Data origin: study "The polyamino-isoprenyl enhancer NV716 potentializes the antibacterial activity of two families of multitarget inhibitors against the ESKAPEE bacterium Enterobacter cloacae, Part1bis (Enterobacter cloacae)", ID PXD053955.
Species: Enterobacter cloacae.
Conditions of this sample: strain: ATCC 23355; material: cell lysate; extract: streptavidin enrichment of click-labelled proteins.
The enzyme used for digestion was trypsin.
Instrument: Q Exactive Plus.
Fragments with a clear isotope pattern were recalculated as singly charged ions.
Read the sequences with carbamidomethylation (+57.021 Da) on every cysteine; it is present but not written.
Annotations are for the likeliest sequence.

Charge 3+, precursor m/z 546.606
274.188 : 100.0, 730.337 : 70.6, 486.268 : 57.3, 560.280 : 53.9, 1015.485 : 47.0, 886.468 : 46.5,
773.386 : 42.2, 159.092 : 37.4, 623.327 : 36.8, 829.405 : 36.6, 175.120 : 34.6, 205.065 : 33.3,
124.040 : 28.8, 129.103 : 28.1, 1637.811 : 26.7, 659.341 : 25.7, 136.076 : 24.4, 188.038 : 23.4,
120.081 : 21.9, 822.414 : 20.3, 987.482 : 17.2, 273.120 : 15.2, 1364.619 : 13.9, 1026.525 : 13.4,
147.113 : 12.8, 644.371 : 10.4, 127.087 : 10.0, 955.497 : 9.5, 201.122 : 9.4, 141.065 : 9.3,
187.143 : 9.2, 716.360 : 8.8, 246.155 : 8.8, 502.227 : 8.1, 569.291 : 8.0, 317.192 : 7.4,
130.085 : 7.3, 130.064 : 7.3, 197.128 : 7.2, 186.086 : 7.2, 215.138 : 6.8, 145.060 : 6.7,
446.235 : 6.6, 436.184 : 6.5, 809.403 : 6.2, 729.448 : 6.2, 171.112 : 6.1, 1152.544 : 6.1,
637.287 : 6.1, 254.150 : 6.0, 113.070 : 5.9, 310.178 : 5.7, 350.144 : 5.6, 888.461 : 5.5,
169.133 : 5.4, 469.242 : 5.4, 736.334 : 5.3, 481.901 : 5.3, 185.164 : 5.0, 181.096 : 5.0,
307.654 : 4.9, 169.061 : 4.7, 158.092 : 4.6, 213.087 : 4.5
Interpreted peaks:
y1-NH3: 158.092
imm W: 159.092
y1: 175.120
internal PD: 213.087
y2: 274.188
internal HPD: 350.144
y4-NH3: 469.242
y4: 486.268
b4: 502.227
y9-NH3²⁺: 560.280
y5: 623.327
b6: 730.337
y6: 809.403
b7: 829.405
b8: 1015.485
b9: 1152.544
b11: 1364.619
p: 1637.811
Putative peptide: ERTDIDVWHPDVR
Confidence in the match: secure
Other possibilities: none in contention
Theoretical neutral mass: 1636.7958 Da; Intensity explained: 49%; Bond coverage: 7 of 12; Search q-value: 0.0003